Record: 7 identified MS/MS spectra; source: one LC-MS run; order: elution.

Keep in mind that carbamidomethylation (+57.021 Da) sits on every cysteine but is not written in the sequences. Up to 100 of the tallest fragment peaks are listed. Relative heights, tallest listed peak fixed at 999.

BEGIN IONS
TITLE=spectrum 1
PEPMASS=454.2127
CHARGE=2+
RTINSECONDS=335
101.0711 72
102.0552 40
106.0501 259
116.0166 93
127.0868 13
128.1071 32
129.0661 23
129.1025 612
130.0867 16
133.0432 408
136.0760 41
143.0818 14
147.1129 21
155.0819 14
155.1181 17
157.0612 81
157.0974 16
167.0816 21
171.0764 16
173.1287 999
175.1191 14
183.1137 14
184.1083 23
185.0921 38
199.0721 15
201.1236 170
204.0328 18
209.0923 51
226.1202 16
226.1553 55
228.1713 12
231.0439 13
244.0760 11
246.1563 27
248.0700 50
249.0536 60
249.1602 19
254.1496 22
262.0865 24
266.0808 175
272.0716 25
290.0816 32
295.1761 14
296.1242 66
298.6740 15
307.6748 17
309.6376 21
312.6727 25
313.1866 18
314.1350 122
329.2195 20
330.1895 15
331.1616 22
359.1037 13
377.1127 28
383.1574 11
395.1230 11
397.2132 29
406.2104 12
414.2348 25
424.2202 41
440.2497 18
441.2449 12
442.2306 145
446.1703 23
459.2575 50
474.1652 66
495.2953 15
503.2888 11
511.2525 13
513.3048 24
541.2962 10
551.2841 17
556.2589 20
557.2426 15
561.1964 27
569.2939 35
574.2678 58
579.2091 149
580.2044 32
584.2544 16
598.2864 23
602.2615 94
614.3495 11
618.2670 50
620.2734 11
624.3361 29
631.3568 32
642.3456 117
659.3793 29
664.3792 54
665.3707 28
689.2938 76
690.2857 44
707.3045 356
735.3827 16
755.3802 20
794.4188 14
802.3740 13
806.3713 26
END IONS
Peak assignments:
106.05 y1
266.08 y2
395.12 y3
579.21 y5
707.30 y6
806.37 y7
201.12 b2
329.22 b3
513.30 b5
642.35 b6
802.37 b7
248.07 y2-H2O
377.11 y3-H2O
561.20 y5-H2O
689.29 y6-H2O
183.11 b2-H2O
495.30 b5-H2O
624.34 b6-H2O
312.67 b6-H2O++
173.13 a2
614.35 a6
157.10 int. PS-CO
167.08 int. PS-H2O
185.09 int. PS
226.16 int. KP
228.17 int. VK
262.09 int. EC-CO
272.07 int. EC-H2O
290.08 int. EC
295.18 int. KPS-H2O
296.12 int. PSE-H2O
313.19 int. KPS
314.14 int. PSE
442.23 int. KPSE
474.17 int. PSEC
102.06 immonium E
133.04 immonium C(cam)
Possible identities: {"TVKPSECS": "99%"}
Share of listed intensity explained: 61%
Observed mass: 906.411 Da

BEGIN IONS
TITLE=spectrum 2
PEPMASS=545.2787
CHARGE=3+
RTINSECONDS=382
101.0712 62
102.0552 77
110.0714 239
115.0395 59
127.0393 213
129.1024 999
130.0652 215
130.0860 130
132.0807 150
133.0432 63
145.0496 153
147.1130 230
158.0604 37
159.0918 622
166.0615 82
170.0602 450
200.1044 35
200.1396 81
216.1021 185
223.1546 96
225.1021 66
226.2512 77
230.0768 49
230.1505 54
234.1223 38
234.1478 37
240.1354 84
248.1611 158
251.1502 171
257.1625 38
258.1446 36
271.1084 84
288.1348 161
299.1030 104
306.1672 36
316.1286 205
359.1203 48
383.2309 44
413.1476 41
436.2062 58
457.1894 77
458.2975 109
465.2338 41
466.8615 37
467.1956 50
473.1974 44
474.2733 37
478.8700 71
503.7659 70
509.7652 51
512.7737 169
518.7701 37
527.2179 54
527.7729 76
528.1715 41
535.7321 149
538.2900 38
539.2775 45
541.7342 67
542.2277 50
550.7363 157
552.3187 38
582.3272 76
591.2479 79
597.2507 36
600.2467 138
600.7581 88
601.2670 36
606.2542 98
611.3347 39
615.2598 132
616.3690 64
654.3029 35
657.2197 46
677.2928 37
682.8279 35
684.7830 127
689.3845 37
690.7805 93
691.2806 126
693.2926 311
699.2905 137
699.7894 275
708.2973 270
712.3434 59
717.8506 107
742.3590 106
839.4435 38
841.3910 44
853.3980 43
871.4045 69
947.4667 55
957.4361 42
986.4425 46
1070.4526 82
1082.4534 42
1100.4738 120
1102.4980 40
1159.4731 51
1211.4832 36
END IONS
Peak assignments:
147.11 y1
248.16 y2
458.30 y4
616.37 y6
947.47 y9
538.29 y10++
717.85 y13++
200.14 b2
129.10 y1-H2O
130.09 y1-NH3
230.15 y2-H2O
465.23 y9-H2O++
539.28 prec-H2O+++
102.06 immonium E
Possible identities: {"AKETEKDDTGTPITK": "90%"}
Share of listed intensity explained: 21%
Observed mass: 1632.814 Da

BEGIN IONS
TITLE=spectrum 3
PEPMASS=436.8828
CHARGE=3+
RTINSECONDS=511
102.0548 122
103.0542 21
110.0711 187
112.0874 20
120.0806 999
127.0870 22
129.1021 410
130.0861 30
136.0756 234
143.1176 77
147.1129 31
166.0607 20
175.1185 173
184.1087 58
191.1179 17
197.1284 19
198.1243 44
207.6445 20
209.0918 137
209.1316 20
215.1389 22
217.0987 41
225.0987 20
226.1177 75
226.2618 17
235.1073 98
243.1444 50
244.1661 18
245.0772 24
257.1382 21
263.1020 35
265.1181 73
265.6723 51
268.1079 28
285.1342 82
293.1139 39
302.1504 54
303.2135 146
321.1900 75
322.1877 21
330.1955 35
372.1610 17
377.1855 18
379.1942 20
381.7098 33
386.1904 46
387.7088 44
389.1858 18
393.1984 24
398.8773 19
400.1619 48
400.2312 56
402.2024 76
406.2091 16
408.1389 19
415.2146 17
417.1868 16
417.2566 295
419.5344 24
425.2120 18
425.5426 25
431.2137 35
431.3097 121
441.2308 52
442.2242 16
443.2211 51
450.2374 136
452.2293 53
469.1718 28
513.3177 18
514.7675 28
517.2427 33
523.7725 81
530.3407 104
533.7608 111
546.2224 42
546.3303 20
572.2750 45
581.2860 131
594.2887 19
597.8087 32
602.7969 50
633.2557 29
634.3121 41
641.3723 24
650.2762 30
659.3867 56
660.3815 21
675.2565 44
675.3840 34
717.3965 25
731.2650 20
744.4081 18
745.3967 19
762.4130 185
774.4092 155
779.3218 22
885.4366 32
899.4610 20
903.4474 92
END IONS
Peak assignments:
147.11 y1
303.21 y2
431.31 y3
546.33 y4
675.38 y5
762.41 y6
381.71 y6++
899.46 y7
450.24 y7++
523.77 y8++
581.29 y9++
263.10 b2
129.10 y1-H2O
130.09 y1-NH3
207.64 y3-NH3++
744.41 y6-H2O
441.23 y7-H2O++
514.77 y8-H2O++
572.28 y9-H2O++
265.12 b4-H2O++
235.11 a2
431.21 prec-NH3+++
400.16 int. DFH
400.23 int. DKR
102.05 immonium E
110.07 immonium H
112.09 immonium R-NH3
120.08 immonium F
Possible identities: {"FDFHSEDKRK": "99%"}
Share of listed intensity explained: 49%
Observed mass: 1307.627 Da
Further peaks fit a co-eluting peptide: NKYEDEINKR, 3+, precursor 436.89. Ions: y1 175.12, b2 243.14, b3 406.21, y3 417.26, y4 530.34, b5 650.28, y5 659.39, y6 774.41, b6 779.32, y7 903.45

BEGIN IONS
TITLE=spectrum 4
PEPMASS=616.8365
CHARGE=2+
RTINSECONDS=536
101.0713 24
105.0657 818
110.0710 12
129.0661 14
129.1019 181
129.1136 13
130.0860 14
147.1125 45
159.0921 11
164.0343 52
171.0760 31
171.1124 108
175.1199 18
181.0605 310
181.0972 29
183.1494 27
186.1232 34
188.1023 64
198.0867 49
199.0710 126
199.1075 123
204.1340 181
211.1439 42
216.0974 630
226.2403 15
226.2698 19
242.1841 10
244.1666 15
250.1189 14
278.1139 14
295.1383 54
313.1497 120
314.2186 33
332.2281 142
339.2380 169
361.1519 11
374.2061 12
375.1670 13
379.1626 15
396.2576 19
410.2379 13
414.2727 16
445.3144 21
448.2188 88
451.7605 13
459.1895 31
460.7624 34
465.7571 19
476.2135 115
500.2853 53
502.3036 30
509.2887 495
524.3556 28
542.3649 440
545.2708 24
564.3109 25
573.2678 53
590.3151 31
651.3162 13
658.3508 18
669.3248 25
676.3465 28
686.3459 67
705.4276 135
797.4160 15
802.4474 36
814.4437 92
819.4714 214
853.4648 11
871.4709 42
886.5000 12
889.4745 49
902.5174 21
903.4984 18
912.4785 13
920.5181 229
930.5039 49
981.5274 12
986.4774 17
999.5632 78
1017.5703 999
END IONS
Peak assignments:
147.11 y1
204.13 y2
332.23 y3
445.31 y4
542.36 y5
705.43 y6
819.47 y7
410.24 y7++
920.52 y8
460.76 y8++
1017.57 y9
509.29 y9++
216.10 b2
313.15 b3
129.10 y1-H2O
130.09 y1-NH3
186.12 y2-H2O
314.22 y3-H2O
802.45 y7-NH3
903.50 y8-NH3
451.76 y8-H2O++
999.56 y9-H2O
500.29 y9-H2O++
564.31 y10-H2O++
198.09 b2-H2O
199.07 b2-NH3
295.14 b3-H2O
188.10 a2
171.11 int. PT-CO
181.10 int. PT-H2O
183.15 int. PI-CO
199.11 int. PT
211.14 int. PI
242.18 int. IK
250.12 int. NY-CO
278.11 int. NY
339.24 int. PIK
361.15 int. TNY-H2O
374.21 int. YPI
375.17 int. NYP
379.16 int. TNY
396.26 int. PIKG
476.21 int. PTNY
502.30 int. YPIK
573.27 int. PTNYP
686.35 int. PTNYPI
101.07 immonium Q
Possible identities: {"SQPTNYPIKGK": "99%"}
Share of listed intensity explained: 73%
Observed mass: 1231.658 Da

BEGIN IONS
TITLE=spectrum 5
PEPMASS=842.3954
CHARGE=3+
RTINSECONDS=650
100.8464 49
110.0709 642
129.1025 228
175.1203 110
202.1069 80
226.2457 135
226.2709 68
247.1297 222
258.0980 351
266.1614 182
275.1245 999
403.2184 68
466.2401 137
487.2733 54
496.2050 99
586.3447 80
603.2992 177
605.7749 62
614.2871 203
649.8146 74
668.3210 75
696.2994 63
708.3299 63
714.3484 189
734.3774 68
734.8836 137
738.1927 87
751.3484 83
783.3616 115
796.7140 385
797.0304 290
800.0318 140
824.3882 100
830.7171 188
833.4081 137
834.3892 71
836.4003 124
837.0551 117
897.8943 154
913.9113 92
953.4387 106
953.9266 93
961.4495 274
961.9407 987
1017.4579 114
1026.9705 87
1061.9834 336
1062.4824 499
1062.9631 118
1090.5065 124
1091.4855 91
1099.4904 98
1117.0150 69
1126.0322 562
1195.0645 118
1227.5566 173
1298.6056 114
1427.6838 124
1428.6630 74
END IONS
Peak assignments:
586.34 y4
833.41 y6
1090.51 y8
1227.56 y9
614.29 y9++
1427.68 y11
714.35 y11++
961.94 y16++
1061.98 y18++
1126.03 y19++
796.71 y20+++
275.12 b2
403.22 b3
603.30 b5
1298.61 b12
649.81 b12++
129.10 y1-H2O
605.77 y9-NH3++
953.44 y16-NH3++
1017.46 y17-H2O++
1117.02 y19-H2O++
247.13 a2
836.40 prec-H2O+++
266.16 int. HK
466.24 int. HKAE
496.21 int. PGPED
110.07 immonium H
1062.48 y18++ 13C
Possible identities: {"HHKAEPGPEDSLHEQCSPWRK": "90%"}
Share of listed intensity explained: 66%
Observed mass: 2524.164 Da

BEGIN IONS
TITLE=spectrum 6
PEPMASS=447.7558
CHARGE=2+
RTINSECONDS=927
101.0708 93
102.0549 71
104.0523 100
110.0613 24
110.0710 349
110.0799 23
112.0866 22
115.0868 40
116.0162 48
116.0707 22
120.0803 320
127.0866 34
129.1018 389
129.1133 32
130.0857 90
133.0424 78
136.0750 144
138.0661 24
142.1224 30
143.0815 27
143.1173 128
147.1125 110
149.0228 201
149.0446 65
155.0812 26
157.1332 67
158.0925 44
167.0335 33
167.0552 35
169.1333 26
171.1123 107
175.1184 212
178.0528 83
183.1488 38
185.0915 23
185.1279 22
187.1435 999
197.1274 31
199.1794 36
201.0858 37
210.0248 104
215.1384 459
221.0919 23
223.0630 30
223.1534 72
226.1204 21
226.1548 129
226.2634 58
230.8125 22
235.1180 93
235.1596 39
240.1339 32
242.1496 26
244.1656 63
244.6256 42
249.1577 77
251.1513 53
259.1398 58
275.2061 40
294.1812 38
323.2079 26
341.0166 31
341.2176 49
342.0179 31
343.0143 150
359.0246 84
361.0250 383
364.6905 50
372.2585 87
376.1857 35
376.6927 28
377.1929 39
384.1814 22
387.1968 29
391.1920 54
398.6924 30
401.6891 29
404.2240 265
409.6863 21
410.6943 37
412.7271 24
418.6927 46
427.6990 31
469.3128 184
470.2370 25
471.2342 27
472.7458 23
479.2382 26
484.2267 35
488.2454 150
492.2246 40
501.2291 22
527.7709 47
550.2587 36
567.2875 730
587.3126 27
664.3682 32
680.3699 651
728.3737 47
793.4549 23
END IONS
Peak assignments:
175.12 y1
404.22 y4
567.29 y5
680.37 y6
793.45 y7
215.14 b2
158.09 y1-NH3
259.14 y2-NH3
387.20 y4-NH3
550.26 y5-NH3
197.13 b2-H2O
187.14 a2
112.09 immonium R-NH3
129.11 immonium R
136.08 immonium Y
Possible identities: {"TLIYGATR": "99%"}
Share of listed intensity explained: 39%
Observed mass: 893.497 Da

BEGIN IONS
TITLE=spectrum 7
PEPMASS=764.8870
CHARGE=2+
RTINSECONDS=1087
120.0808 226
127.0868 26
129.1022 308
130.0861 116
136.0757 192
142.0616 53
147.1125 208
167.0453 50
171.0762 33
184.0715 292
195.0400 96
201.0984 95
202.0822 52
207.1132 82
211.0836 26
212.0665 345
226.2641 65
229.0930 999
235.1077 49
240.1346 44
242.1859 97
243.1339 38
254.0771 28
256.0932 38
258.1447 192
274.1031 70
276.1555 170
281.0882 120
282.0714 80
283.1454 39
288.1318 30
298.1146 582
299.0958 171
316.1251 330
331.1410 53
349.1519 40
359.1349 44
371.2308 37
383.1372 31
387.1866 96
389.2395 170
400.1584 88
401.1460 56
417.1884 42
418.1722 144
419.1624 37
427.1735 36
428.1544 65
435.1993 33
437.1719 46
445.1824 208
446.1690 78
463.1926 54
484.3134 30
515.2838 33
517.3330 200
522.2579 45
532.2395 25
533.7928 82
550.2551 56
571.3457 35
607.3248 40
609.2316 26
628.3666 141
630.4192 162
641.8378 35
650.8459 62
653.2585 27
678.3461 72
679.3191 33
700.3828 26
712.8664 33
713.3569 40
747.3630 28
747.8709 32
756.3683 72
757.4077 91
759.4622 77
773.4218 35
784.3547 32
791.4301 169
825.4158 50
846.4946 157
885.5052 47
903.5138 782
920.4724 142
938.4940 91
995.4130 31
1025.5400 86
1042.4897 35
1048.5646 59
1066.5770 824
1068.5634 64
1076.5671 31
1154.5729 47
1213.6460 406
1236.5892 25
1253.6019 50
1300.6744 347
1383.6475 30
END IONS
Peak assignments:
147.11 y1
276.16 y2
389.24 y3
517.33 y4
630.42 y5
759.46 y6
846.49 y7
903.51 y8
1066.58 y9
533.79 y9++
1213.65 y10
607.32 y10++
1300.67 y11
650.85 y11++
229.09 b2
316.13 b3
463.19 b4
129.10 y1-H2O
130.09 y1-NH3
258.14 y2-H2O
371.23 y3-H2O
885.51 y8-H2O
1048.56 y9-H2O
641.84 y11-H2O++
211.08 b2-H2O
212.07 b2-NH3
298.11 b3-H2O
299.10 b3-NH3
445.18 b4-H2O
446.17 b4-NH3
609.23 b5-NH3
995.41 b9-NH3
1236.59 b11-NH3
201.10 a2
288.13 a3
435.20 a4
756.37 prec-NH3++
184.07 int. NS-H2O
202.08 int. NS
207.11 int. SF-CO
235.11 int. SF
242.19 int. LK
243.13 int. EL
256.09 int. GSE-H2O
274.10 int. GSE
331.14 int. NSF-H2O
349.15 int. NSF
387.19 int. GSEL
484.31 int. ELKI
120.08 immonium F
136.08 immonium Y
Possible identities: {"NNSFYGSELKIEK": "99%"}
Share of listed intensity explained: 76%
Observed mass: 1527.759 Da

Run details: Protease used: trypsin. Which instrument? Orbitrap Exploris 480.